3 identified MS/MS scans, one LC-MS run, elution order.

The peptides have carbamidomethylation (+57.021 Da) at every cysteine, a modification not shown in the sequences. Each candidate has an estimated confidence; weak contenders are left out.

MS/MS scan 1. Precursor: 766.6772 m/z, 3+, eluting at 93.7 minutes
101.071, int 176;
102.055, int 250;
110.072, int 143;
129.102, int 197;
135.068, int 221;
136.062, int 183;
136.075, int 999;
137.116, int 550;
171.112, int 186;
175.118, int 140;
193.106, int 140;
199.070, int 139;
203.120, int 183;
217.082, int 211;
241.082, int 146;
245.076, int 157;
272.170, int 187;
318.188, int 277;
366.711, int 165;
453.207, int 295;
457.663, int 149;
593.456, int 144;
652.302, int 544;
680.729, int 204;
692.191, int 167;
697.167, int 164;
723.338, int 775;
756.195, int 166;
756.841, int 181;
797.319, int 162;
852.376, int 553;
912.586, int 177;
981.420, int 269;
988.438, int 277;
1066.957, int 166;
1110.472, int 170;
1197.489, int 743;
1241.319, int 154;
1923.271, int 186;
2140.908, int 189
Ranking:
  MVEKEEAGGGISEEEAAQYDR (fairly confident, 90%)
Modified residues: none; Formula: C94H148N26O39S; Theoretical neutral mass: 2297.0118 Da; Protein's organism: Homo sapiens
Annotated peaks: imm(Q) (101.07); imm(E) (102.06); imm(Y) (136.08); int. GI (171.11); y1 (175.12); int. SE-H2O (199.07); a2 (203.12); int. SE (217.08); y3 (453.21); y5 (652.30); y6 (723.34); y7 (852.38); y8 (981.42); b10 (988.44); y9 (1110.47); y10 (1197.49)

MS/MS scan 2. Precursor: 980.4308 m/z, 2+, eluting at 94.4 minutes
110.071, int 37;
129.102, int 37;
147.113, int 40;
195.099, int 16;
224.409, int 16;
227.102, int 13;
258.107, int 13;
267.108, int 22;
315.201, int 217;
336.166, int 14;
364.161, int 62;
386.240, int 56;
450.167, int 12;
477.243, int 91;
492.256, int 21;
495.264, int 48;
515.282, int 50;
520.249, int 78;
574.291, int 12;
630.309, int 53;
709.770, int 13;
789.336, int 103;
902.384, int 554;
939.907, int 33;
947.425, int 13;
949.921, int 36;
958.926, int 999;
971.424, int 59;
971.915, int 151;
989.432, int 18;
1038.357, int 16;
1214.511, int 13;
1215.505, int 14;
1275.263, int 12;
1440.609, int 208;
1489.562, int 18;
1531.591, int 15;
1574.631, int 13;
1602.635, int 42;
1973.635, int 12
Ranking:
  (carb)-LPEHPEGGEPEDDEAPAK (confident, 99%)
Modified residues: carbamylation on the N-terminus; Formula: C82H122N22O34; Theoretical neutral mass: 1958.8494 Da; Protein's organism: Homo sapiens
Annotated peaks: imm(H) (110.07); a1 (129.10); y1 (147.11); int. PE (227.10); int. EH (267.11); y3 (315.20); int. PEH (364.16); y4 (386.24); a4 (492.26); y5 (515.28); b4 (520.25); y6 (630.31); y15(2+) (789.34); y17(2+) (902.38); y9 (971.42); p-NH3(2+) (971.92); b9 (989.43); y12 (1214.51); y12+i (1215.51); y14 (1440.61); b14 (1574.63)

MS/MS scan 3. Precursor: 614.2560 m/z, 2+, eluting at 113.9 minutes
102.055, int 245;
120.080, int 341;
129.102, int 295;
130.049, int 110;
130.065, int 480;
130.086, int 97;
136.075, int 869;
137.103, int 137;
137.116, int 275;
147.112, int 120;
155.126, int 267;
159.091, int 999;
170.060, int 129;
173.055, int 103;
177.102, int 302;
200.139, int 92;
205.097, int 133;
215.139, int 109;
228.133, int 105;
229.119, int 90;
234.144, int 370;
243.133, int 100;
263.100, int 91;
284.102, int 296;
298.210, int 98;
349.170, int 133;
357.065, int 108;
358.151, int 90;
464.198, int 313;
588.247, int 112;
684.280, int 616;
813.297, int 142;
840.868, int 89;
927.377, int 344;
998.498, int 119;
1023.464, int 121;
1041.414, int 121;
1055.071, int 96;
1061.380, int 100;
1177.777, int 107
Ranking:
  WNGWGYN(deam)DSK (confident, 99%)
Modified residues: deamidation on N7; Formula: C56H70N14O18; Theoretical neutral mass: 1226.4993 Da; Protein's organism: Homo sapiens
Annotated peaks: y1-H2O (129.10); y1-NH3 (130.09); imm(Y) (136.08); y1 (147.11); imm(W) (159.09); y2 (234.14); b2-NH3 (284.10); y3 (349.17); b3 (358.15); y4 (464.20); y6 (684.28); y8 (927.38); y9 (1041.41)

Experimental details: The sample was obtained from Homo sapiens. The sample: material: cells; strain: 143B.TK- and its rho0 derivative (mixed); method: SILAC labelling, Q Exactive; silac mix: rho0 cells versus parental 143B.TK- cells; fraction: pH 3. enzyme=trypsin. For these spectra the fragmentation method was HCD.